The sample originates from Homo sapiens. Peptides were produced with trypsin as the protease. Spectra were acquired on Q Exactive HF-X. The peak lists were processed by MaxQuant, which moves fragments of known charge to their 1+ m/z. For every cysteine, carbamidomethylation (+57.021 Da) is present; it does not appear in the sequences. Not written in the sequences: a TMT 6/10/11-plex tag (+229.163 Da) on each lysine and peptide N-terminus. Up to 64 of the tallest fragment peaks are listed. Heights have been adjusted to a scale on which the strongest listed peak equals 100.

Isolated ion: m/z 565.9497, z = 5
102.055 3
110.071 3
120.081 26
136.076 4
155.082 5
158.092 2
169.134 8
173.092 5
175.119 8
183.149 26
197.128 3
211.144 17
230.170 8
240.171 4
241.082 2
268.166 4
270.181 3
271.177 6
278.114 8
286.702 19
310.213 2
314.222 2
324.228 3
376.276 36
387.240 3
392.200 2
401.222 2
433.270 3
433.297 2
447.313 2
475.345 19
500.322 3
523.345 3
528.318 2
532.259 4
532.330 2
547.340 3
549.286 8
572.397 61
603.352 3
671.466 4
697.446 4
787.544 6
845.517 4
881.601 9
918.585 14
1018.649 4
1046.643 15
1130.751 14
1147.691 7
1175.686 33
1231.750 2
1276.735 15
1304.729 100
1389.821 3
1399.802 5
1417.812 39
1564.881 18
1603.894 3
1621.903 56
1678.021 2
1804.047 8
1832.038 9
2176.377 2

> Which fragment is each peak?
y1 +K 376.276, y2 +V 475.345, y3 +P 572.397, y3 2+ 286.702, y4 +V 671.466, y6 +PI 881.601, b3 +TKV 787.544, b4 +M 918.585, b5 +Q 1046.643, b6 +E 1175.686, b7 +E 1304.729, b8 +I 1417.812, b9 +F 1564.881, b10 +G 1621.903, b12 +PI 1832.038, b8-H2O 1399.802, b10-H2O 1603.894, a5 1018.649, a6 1147.691, a7 1276.735, a8 1389.821, a12 1804.047, int(GP) 155.082, int(VP-CO) 169.134, int(PI-CO) 183.149, int(VP) 197.128, int(PI) 211.144, int(GPI) 268.166, int(PIV) 310.213, int(PIL) 324.228, imm E 102.055, imm F 120.081, whole tag 230.170

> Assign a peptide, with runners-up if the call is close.
TKVMQEEIFGPILPIVPVK
Reliability: almost certain
Alternatives: nothing close

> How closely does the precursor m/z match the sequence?
The theoretical value, m/z 565.9495, yields a relative error of +0.4 ppm.

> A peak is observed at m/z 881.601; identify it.
m/z 881.601 is identified as y6, representing the last 6 residues (PIVPVK), charge 1+.

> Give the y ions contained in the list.
y1, y2, y3, y4 and y6.

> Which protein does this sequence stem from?
Aldehyde dehydrogenase family 3 member A2 (ALDH3A2, P51648), residues 325 to 343.